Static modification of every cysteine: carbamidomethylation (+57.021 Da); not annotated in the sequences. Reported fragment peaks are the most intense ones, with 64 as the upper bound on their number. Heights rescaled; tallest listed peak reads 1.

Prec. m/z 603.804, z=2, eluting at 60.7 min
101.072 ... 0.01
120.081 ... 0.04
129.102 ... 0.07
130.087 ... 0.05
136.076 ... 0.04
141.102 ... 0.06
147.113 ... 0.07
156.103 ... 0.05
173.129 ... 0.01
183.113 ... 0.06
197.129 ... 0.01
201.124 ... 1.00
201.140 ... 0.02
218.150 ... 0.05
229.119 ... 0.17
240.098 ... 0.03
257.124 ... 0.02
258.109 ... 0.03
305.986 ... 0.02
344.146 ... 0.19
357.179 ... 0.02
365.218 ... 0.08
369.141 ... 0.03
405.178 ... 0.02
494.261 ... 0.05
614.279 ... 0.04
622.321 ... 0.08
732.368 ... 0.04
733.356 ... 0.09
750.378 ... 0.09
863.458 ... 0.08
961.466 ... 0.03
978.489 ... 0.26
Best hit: DIDLQQEFAK
Confidence: high, 99%
Mods: none
Molecular formula: C53H83N13O19
Intensity explained: 88%
Protein match: Pyridoxal phosphate-dependent transferase (CD630_25020, Q182I8)
Protein's organism: Clostridioides difficile
Peak annotations: 147.113 (y1), 218.150 (y2), 365.218 (y3), 494.261 (y4), 622.321 (y5), 750.378 (y6), 863.458 (y7), 978.489 (y8), 229.119 (b2), 344.146 (b3), 129.102 (y1-H2O), 130.087 (y1-NH3), 732.368 (y6-H2O), 733.356 (y6-NH3), 961.466 (y8-NH3), 201.124 (a2), 240.098 (int. QE-H2O), 257.124 (int. QQ), 258.109 (int. QE), 357.179 (int. DLQ), 405.178 (int. QEF), 101.072 (imm. Q), 120.081 (imm. F)

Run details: The sample was sourced from Clostridioides difficile 630. Sample details: strain: 630; material: spores; extract: total spore proteins, urea 8 M. Digested with trypsin. Spectra were recorded on Q Exactive HF using HCD fragmentation.